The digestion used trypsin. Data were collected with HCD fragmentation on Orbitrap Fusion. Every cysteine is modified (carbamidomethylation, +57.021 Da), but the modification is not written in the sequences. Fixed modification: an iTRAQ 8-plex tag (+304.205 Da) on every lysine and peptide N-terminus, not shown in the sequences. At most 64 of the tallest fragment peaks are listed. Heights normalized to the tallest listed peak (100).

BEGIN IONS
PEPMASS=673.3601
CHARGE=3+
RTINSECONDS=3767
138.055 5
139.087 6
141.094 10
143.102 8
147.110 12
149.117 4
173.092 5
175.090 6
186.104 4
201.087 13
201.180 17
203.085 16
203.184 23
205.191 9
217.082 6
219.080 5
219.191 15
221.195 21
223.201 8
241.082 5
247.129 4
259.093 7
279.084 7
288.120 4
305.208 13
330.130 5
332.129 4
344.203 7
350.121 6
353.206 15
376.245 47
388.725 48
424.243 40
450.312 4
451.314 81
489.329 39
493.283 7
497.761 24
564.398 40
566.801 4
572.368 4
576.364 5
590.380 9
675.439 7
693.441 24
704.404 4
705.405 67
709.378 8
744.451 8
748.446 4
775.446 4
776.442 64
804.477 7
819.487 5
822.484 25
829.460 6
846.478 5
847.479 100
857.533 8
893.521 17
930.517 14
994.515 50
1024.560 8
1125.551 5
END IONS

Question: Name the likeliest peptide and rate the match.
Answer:
- AITDAAM(ox)MAEELK | 99%

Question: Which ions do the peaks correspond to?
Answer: [(451.314, "y1"), (564.398, "y2"), (693.441, "y3"), (822.484, "y4"), (893.521, "y5"), (1024.560, "y6"), (376.245, "b1"), (489.329, "b2"), (590.380, "b3"), (705.405, "b4"), (776.442, "b5"), (847.479, "b6"), (994.515, "b7"), (1125.551, "b8"), (804.477, "y4-H2O"), (572.368, "b3-H2O"), (829.460, "b6-H2O"), (930.517, "b7-CH4SO"), (748.446, "a5"), (819.487, "a6"), (173.092, "internal-AE-CO"), (175.090, "internal-MA-CO"), (201.087, "internal-AE"), (203.085, "internal-MA"), (217.082, "internal-TD"), (219.080, "internal-AM(ox)"), (241.082, "internal-EE-H2O"), (259.093, "internal-EE"), (279.084, "internal-M(ox)M"), (288.120, "internal-TDA"), (330.130, "internal-AEE"), (350.121, "internal-AM(ox)M")]